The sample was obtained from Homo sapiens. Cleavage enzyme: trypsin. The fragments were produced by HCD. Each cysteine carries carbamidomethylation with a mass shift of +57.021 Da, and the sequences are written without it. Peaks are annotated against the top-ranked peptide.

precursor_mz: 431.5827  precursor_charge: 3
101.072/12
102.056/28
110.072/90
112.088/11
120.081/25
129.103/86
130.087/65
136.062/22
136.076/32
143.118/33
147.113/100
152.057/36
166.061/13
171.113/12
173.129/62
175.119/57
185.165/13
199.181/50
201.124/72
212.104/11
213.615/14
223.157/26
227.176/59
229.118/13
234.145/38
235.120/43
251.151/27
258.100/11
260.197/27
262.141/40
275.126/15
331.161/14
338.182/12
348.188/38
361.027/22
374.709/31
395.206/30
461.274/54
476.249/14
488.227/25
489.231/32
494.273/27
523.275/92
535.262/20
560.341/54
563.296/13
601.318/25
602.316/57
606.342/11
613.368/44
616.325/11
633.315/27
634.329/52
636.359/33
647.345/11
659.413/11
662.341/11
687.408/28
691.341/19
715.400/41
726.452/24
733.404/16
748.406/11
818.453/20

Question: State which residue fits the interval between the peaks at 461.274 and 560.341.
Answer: For a gap of 99.067, the match is valine (V), with residue mass 99.068.

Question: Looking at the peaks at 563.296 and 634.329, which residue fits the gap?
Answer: Between the peaks lies a gap of 71.033, matching alanine (A), for which the residue mass is 71.037.

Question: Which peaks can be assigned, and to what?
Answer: 101.07 (imm(Q)) | 110.07 (imm(H)) | 129.10 (y1-H2O) | 130.09 (y1-NH3) | 147.11 (y1) | 234.15 (y2) | 331.16 (y3-NH3) | 348.19 (y3) | 461.27 (y4) | 535.26 (internal PHTQA) | 560.34 (y5) | 563.30 (b5) | 616.33 (b6-H2O) | 634.33 (b6) | 659.41 (y6) | 715.40 (b7-H2O) | 733.40 (b7)

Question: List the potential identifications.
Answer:
1. VPHTQAVVLNSK: 0.99
Likely interfering peptide: SLHHPNIVGYR, charge 3, m/z 431.57; its peaks: 175.12 (y1) | 201.12 (b2) | 338.18 (b3) | 395.21 (y3) | 494.27 (y4) | 818.45 (y7)